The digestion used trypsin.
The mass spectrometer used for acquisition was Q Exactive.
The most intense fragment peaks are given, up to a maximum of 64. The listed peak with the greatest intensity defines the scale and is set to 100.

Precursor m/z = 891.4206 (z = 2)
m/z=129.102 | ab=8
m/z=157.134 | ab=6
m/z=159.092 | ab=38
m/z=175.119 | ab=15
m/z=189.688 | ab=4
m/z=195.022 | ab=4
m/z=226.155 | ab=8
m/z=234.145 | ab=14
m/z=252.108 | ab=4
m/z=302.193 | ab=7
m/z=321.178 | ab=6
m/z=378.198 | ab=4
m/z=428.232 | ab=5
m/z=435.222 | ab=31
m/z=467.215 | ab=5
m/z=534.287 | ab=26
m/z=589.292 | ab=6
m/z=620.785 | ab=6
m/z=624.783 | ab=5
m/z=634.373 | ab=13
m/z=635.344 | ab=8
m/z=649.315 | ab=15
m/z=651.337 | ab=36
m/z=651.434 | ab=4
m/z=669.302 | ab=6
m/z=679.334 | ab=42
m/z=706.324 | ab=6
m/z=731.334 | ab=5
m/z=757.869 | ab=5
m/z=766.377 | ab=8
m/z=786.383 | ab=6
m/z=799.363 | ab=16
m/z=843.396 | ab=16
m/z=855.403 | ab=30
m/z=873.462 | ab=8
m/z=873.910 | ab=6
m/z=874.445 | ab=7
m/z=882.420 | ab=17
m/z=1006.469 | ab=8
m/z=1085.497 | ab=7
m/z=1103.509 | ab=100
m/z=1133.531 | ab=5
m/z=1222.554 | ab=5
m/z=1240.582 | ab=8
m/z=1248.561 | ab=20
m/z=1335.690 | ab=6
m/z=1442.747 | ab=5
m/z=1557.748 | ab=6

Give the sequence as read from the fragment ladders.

Precursor record: m/z 891.4206 | charge 2+ | neutral mass 1780.827 Da.

y ladder (C-terminus first), start = water + proton (19.018):
y2 234.145: +215.127 = possibly K + S
y3 321.178: +87.033 = S
y4 378.198: +57.020 = G
y5 435.222: +57.024 = G
y6 534.287: +99.065 = V
y7 649.315: +115.028 = D
y8 786.383: +137.068 = H
y9 843.396: +57.013 = G
y10 1006.469: +163.073 = Y
y11 1103.509: +97.040 = P
y12 1240.582: +137.073 = H
The whole peptide (MH+) lies 541.25 above the last y ion, matching a gap that this step does not resolve

In the b series, reading runs from the N-terminus and begins at a proton (1.007):
b? 428.232: +427.225 = a gap that this step does not resolve
b? 679.334: +251.102 = possibly H + N
b? 1133.531: +454.197 = a gap that this step does not resolve
b? 1248.561: +115.030 = D

Given the precursor mass, the b ion at 428.232 and the y ion at 1240.582 break bonds that are 114.03 apart: N

Putting the steps together: [gap 427.225]NHPYGHDVGGS[gap 215.127]. This is not a full sequence.

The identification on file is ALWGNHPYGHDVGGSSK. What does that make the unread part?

Gap 427.225 -> ALWG (427.222)
Gap 215.127 -> SK (215.127)
Peptide mass: 1780.828 Da (calculated).

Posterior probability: 99%
Annotated peaks: 129.102 [y1-H2O] | 157.134 [a2] | 159.092 [imm(W)] | 234.145 [y2] | 252.108 [NH internal] | 321.178 [y3] | 378.198 [y4] | 428.232 [b4] | 435.222 [y5] | 534.287 [y6] | 620.785 [y12 2+] | 624.783 [b11 2+] | 649.315 [y7] | 651.337 [a6] | 669.302 [y13-NH3 2+] | 679.334 [b6] | 706.324 [y14 2+] | 731.334 [b14 2+] | 786.383 [y8] | 799.363 [y15 2+] | 843.396 [y9] | 882.420 [parent-H2O 2+] | 1006.469 [y10] | 1085.497 [y11-H2O] | 1103.509 [y11] | 1133.531 [b10] | 1222.554 [y12-H2O] | 1240.582 [y12] | 1248.561 [b11]